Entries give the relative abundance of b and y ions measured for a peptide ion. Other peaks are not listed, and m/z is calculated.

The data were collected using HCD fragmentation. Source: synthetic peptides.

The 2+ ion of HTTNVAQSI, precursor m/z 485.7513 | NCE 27
110.071	8	immonium H
132.102	29	y1
219.134	85	y2
227.606	1	b4^2
239.114	13	b2
277.140	13	b5^2
312.659	34	b6^2
340.162	2	b3
347.193	7	y3
376.688	6	b7^2
418.230	1	y4
420.204	11	b8^2
454.204	28	b4
553.273	100	b5
624.310	83	b6
752.369	59	b7
839.401	14	b8

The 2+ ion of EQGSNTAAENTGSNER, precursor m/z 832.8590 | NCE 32
175.119	11	y1
258.108	15	b2
304.162	6	y2
315.130	6	b3
402.162	2	b4
418.204	7	y3
505.237	9	y4
516.205	2	b5
562.258	32	y5
575.260	1	y11^2
617.253	4	b6
663.306	28	y6
688.290	3	b7
704.308	1	y14^2
759.327	9	b8
777.349	52	y7
888.369	9	b9
906.391	62	y8
977.428	100	y9
1048.465	70	y10
1149.513	36	y11
1247.513	2	b13
1263.556	21	y12
1350.588	10	y13
1407.609	34	y14

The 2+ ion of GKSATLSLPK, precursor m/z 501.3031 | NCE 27
147.113	3	y1
186.124	58	b2
244.166	38	y2
273.156	6	b3
344.193	5	b4
357.250	4	y3
428.250	1	b9^2
444.282	6	y4
445.241	1	b5
472.792	7	y9^2
557.366	6	y5
558.325	2	b6
645.357	3	b7
658.413	17	y6
729.451	22	y7
758.441	11	b8
816.483	100	y8
855.493	1	b9